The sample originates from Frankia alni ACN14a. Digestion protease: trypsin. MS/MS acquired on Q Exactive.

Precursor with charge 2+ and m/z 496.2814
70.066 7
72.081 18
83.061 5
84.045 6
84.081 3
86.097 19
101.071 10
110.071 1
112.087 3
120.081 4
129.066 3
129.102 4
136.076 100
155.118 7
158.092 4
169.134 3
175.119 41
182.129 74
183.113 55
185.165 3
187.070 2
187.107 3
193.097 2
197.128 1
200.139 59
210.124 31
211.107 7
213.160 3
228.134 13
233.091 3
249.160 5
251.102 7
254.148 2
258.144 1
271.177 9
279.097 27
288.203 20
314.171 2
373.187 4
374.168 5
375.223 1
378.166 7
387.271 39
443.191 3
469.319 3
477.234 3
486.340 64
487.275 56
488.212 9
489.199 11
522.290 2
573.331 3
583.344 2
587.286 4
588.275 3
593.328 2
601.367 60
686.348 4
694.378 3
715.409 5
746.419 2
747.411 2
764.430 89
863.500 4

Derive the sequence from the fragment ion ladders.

Precursor record: m/z 496.2814 | charge 2+ | neutral mass 990.548 Da.

y ladder as read from the C-terminus, with water plus a proton (19.018) as the base:
y1 175.119: +156.101 = R
y2 288.203: +113.084 = L/I
y3 387.271: +99.068 = V
y4 486.340: +99.069 = V
y5 601.367: +115.027 = D
y6 764.430: +163.063 = Y
y7 863.500: +99.070 = V
From the last y ion to the whole peptide (MH+): 128.06 = Q

The peptide matched here is QVYDVVLR; its mass is calculated as 990.550 Da. The masses do not tell L from I, so that choice is not read from the ladders.

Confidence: near certain
Assigned peaks: imm V at 72.08, imm Q-NH3 at 84.05, imm L/I at 86.10, a1 at 101.07, imm R-NH3 at 112.09, imm Y at 136.08, y1-NH3 at 158.09, y1 at 175.12, internal-VL-CO at 185.17, a2 at 200.14, b2-H2O at 210.12, b2-NH3 at 211.11, internal-VL at 213.16, b2 at 228.13, internal-YD-CO at 251.10, y2-NH3 at 271.18, internal-YD at 279.10, y2 at 288.20, internal-DVV at 314.17, b3-H2O at 373.19, b3-NH3 at 374.17, internal-VYD at 378.17, y3 at 387.27, internal-VYDV at 477.23, y4 at 486.34, precursor-H2O^2 at 487.28, b4-H2O at 488.21, b4-NH3 at 489.20, b5-H2O at 587.29, y5 at 601.37, b6-H2O at 686.35, y6-H2O at 746.42, y6 at 764.43, y7 at 863.50